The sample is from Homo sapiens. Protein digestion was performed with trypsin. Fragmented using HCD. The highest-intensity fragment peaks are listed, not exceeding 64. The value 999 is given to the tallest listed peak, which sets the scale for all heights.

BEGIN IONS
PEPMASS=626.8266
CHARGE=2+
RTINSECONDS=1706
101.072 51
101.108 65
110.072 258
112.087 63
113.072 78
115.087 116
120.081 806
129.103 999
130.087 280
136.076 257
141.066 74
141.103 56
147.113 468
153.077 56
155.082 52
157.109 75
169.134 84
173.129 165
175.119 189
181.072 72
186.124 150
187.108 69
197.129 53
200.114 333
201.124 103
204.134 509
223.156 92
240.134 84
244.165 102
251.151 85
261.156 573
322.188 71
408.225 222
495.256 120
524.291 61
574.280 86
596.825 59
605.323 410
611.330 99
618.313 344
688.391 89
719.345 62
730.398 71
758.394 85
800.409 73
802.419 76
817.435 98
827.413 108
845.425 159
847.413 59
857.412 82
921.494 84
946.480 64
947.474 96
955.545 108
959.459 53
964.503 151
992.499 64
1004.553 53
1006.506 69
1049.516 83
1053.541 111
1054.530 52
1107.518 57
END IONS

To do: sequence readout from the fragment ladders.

Precursor at m/z 626.8266 and 2+, hence neutral mass 1251.639 Da.

From the C-terminus, the y series, with water plus one proton (19.018) as its origin:
y1 147.113: +128.095 = K
y2 204.134: +57.021 = G
y3 261.156: +57.022 = G
y4 408.225: +147.069 = F
y5 495.256: +87.031 = S
y ion 857.412: +362.156 = a stretch of undetermined residues
y ion 1053.541: +196.129 = a gap, perhaps P + V
From: last y ion; to: whole peptide (MH+); difference: 199.10 = a gap, perhaps A + Q

From the N-terminus, the b series, with one proton (1.007) as its origin:
b ion 200.114: +199.107 = a gap, perhaps A + Q
b ion 524.291: +324.177 = a stretch of undetermined residues
b ion 611.330: +87.039 = S
b ion 758.394: +147.064 = F
b ion 845.425: +87.031 = S
b ion 992.499: +147.074 = F
b ion 1049.516: +57.017 = G
MH+ minus water minus the last b ion: 185.12 = a gap, perhaps G + K

Across the two ladders, b 524.291 to the complement of y 857.412: 128.05 = a gap, perhaps Q, or A + G

Partial sequence: [199.107 Da][196.129 Da][128.05 Da]SFSFGGK.

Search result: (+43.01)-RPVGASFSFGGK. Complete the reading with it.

199.107 Da is (+43.01)-R, whose residues add up to 199.107.
196.129 Da is PV, whose residues add up to 196.121.
128.05 Da is GA, whose residues add up to 128.059.
Whole peptide: calculated 1251.636 Da, measured 1251.639.

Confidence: confident
Peak identities: y1 147.113 | y2 204.134 | y3 261.156 | y4 408.225 | y5 495.256 | y9 857.412 | y11 1053.541 | b1 200.114 | b5 524.291 | b6 611.330 | b7 758.394 | b8 845.425 | b9 992.499 | b10 1049.516 | y1-H2O 129.103 | y1-NH3 130.087 | y2-H2O 186.124 | y2-NH3 187.108 | b8-H2O 827.413 | a7 730.398 | a8 817.435 | a9 964.503 | prec-NH3^2 618.313 | internal-PV-CO 169.134 | internal-PV 197.129 | imm(K) 101.108 | imm(R-NH3) 112.087 | imm(F) 120.081